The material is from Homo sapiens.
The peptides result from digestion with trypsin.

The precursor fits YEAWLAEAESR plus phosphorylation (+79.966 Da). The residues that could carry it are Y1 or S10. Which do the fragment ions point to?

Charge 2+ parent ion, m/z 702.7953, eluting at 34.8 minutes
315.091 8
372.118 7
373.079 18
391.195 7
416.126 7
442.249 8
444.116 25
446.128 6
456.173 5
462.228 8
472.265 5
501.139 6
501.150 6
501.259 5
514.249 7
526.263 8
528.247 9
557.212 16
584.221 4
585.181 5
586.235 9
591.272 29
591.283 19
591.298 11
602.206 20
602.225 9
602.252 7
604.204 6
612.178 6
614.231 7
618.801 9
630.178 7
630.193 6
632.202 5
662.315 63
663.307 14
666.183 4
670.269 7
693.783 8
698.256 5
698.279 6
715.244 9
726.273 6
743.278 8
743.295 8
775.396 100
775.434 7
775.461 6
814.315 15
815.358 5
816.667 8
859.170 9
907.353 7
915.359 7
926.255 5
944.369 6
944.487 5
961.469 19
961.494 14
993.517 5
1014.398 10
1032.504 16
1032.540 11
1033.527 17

A modification at Y1 accounts for y5 at 591.272, y6 at 662.315 and y7 at 775.396, whereas one at S10 does not. The site is Y1, that is, Y(ph)EAWLAEAESR.

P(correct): 0.99
Matched peaks: y7 775.396, y6 662.315, y5 591.272, b3 444.116, y8 961.469, b2 373.079, y9 1032.504, b6 814.315, b8 1014.398, b5 743.278, y4 462.228, precursor-H2O++ 693.783, y3 391.195, a3 416.126, b4-H2O 612.178, b4 630.193